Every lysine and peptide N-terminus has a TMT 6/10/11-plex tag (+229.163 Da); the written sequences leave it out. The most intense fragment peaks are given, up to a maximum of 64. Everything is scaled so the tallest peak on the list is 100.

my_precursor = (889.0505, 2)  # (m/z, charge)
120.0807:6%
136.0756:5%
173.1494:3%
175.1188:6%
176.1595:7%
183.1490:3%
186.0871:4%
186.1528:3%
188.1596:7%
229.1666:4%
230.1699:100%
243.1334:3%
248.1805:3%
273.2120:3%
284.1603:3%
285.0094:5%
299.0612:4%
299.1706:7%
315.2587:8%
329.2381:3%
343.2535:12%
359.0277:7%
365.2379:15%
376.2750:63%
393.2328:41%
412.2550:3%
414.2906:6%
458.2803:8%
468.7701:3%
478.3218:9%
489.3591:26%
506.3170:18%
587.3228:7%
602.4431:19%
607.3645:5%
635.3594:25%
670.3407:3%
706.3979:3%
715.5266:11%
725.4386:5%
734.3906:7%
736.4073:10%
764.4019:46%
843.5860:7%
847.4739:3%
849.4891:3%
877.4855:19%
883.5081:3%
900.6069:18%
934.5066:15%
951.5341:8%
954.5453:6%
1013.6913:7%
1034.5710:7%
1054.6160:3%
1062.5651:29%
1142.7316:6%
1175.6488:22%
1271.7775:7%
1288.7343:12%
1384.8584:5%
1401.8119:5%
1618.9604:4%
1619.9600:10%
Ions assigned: 376.2750 (y1 +K) | 489.3591 (y2 +I) | 602.4431 (y3 +L) | 715.5266 (y4 +L) | 843.5860 (y5 +Q) | 900.6069 (y6 +G) | 1013.6913 (y7 +L) | 1142.7316 (y8 +E) | 1271.7775 (y9 +E) | 1384.8584 (y10 +I) | 393.2328 (b1 +Y) | 506.3170 (b2 +I) | 635.3594 (b3 +E) | 764.4019 (b4 +E) | 877.4855 (b5 +L) | 934.5066 (b6 +G) | 1062.5651 (b7 +Q) | 1175.6488 (b8 +L) | 1288.7343 (b9 +L) | 1401.8119 (b10 +I) | 365.2379 (a1) | 478.3218 (a2) | 607.3645 (a3) | 736.4073 (a4) | 849.4891 (a5) | 1034.5710 (a7) | 186.0871 (int. GQ) | 243.1334 (int. IE) | 299.1706 (int. LGQ) | 412.2550 (int. LGQL) | 136.0756 (imm Y) | 230.1699 (whole tag)
ID: YIEELGQLLIK
Conf.: almost certain
Monoisotopic mass: 1776.0803 Da
Error: +3.5 ppm
Cleavages seen: 10 of 10
Protein: Apolipophorins (apolpp, Q9V496)
Species: Drosophila melanogaster
Measured neutral mass: 1776.086 Da

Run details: Sample source (organism): Drosophila melanogaster. The peptides come from proteins digested with trypsin. Instrument and fragmentation method: Orbitrap Fusion, HCD.